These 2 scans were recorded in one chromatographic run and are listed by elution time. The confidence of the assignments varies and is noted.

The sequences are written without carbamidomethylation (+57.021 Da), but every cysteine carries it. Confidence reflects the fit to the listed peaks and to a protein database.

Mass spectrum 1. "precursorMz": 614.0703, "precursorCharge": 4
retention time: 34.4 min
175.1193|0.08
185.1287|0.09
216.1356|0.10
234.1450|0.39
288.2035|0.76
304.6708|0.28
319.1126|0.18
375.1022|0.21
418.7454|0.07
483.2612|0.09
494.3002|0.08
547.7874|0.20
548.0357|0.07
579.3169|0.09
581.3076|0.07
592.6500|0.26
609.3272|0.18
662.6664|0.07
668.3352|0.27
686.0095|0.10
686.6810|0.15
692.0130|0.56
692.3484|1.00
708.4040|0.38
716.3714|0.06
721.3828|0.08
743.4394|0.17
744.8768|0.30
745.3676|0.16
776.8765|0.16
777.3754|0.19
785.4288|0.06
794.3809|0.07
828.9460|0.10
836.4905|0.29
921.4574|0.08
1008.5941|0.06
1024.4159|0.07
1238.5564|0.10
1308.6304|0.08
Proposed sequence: unassigned

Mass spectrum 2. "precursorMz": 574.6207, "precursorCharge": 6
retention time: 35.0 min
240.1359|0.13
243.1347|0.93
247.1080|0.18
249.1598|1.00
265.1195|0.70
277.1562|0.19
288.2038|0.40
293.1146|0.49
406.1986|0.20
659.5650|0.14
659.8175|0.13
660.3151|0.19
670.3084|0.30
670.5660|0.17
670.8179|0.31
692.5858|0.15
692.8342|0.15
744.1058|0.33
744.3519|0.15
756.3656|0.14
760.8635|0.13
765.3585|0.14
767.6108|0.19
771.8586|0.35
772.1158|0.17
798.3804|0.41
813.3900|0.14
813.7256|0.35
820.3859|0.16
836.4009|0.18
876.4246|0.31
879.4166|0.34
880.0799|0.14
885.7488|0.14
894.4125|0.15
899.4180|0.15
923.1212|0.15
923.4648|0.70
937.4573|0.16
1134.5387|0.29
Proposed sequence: unidentified

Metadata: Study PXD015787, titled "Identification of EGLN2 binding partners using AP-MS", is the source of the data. organism=Homo sapiens. The peptides result from digestion with trypsin. The instrument in this experiment was Q Exactive; ions were fragmented by HCD.